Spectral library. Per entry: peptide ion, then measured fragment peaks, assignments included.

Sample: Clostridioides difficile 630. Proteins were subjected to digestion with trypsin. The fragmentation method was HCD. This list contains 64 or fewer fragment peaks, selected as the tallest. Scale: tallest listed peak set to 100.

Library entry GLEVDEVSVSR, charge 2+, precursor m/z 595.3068
102.050 1
102.055 15 Imm-E
120.081 2
123.239 2
143.118 71 a2
150.147 2
159.112 2
160.080 2
167.056 15
168.055 3
171.101 1
171.113 61 b2
175.119 3 y1
183.113 8
201.123 13 EV-CO internal
209.909 2
211.109 2 EV-H2O internal
217.081 3 DE-CO internal
221.084 8
223.065 2
229.119 2 EV internal
231.426 2
239.095 32
240.096 18
241.092 9
245.077 4 DE internal
262.150 3 y2
268.979 3
269.977 2
285.009 54
287.009 20
299.061 32
300.155 24 b3
301.059 10
303.020 6
305.016 2
344.143 3 EVD internal
344.980 3
346.975 3
355.070 63
356.070 75
357.068 54
361.221 4 y3
371.229 2
373.081 3
374.077 3
380.292 2
413.161 2
418.994 4
419.996 8
420.992 8
448.249 18 y4
470.250 2
478.614 2
547.318 26 y5
576.574 2
676.362 24 y6
774.369 2 y7-NH3
775.369 3
791.389 100 y7
873.449 2
890.458 43 y8
1001.488 3 y9-H2O
1019.501 12 y9
Chance of being right: 0.99

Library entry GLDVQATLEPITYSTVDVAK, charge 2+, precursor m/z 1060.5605
100.985 6
118.461 6
126.158 6
165.302 7
171.113 12 b2
187.107 11
199.843 7
200.104 8 QA internal
286.140 46 b3
287.139 7
312.192 8 PIT internal
357.211 13
432.249 8 y4
451.225 7
513.267 8 b5
555.276 8
632.362 13 y6
719.391 26 y7
877.429 13
882.450 9 y8
1077.545 8
1193.643 100 y11
1195.621 23
1322.674 31 y12
1323.675 34 y12 isotope
1435.761 13 y13
1536.803 26 y14
1537.821 27
1931.306 9
Chance of being right: 0.99

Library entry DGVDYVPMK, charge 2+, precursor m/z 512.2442
111.864 4
117.322 4
119.214 4
120.081 23
129.102 14 y1-H2O
130.087 7 y1-NH3
133.086 7
136.075 8 Imm-Y
136.394 4
145.060 6 a2
147.113 26 y1
173.055 14 b2
201.106 8 PM-CO internal
226.120 13
227.101 4
229.100 8 PM internal
239.088 9
251.102 7 DY-CO internal
251.126 6
265.105 5
267.120 5
271.113 6
272.126 4 b3
278.153 7 y2
279.096 9 DY internal
283.115 9
295.114 7
295.151 5
357.198 4 y3-H2O
375.206 100 y3
415.252 14
420.345 4
474.271 7 y4
637.337 8 y5
752.365 27 y6
1059.696 4
Chance of being right: 0.99

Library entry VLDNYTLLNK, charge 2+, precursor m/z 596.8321
120.080 2
129.103 23 y1-H2O
130.086 5 y1-NH3
136.075 12 Imm-Y
137.825 3
147.113 10 y1
157.133 4
167.055 4
167.270 2
185.165 100 a2
197.129 2 TL-H2O internal
199.181 4
201.123 4 LD-CO internal
213.160 31 b2
215.139 9 TL internal
223.107 11
226.118 10
228.136 2 LN internal
229.120 3 LD internal
230.077 9 DN internal
240.095 4
241.091 3
244.129 9 y2-NH3
246.082 2
261.156 34 y2
285.008 11
287.005 9
299.061 6
300.061 3
300.157 3
301.061 5
328.185 5 b3
328.222 3 TLL internal
343.160 5 LDN internal
355.069 9
357.066 26
361.150 5
371.191 3
374.241 26 y3
393.140 4 DNY internal
425.201 3 b4-NH3
457.214 3
476.176 12
477.160 5
487.324 20 y4
494.186 13 DNYT internal
509.443 2
572.235 9
588.372 29 y5
589.260 22
589.362 4
590.248 5
607.270 9
657.334 3
703.327 4
720.354 6
751.433 12 y6
848.456 3 y7-NH3
865.482 22 y7
963.472 18 y8-NH3
980.503 66 y8
991.481 3
1093.587 16 y9
1232.564 3
Chance of being right: 0.99

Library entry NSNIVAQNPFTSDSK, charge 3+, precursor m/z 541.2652
101.071 11 Imm-Q
120.081 8 Imm-F
129.066 5
129.102 23 y1-H2O
130.086 5 y1-NH3
147.113 14 y1
149.045 5
157.061 5
167.055 30
168.056 14
169.052 23
174.087 14 a2
185.056 6 b2-NH3
200.103 6
200.139 14
202.082 45 b2
208.131 6
217.133 7
225.098 12
226.082 17
228.134 8
234.145 30 y2
241.093 7
243.109 8
245.128 6
294.144 5
299.062 23
300.061 29
301.059 100
303.056 52
311.171 14
316.125 7 b3
338.181 7
339.167 17
347.972 7
349.172 6 y3
355.171 15
356.190 7
361.027 7
362.025 6
363.023 16
384.186 5
391.189 17 y7²⁺
417.037 19
418.036 22
419.031 42
429.209 23 b4
436.203 6 y4
484.288 5
485.274 13
502.297 13
507.102 6
519.765 5
528.278 7 b5
533.322 20
537.251 33 y5
548.232 8 PFTSD internal
615.381 28
684.318 22 y6
728.467 27
763.362 5 y7-H2O
781.372 60 y7
841.551 6
895.413 14 y8
Chance of being right: 0.99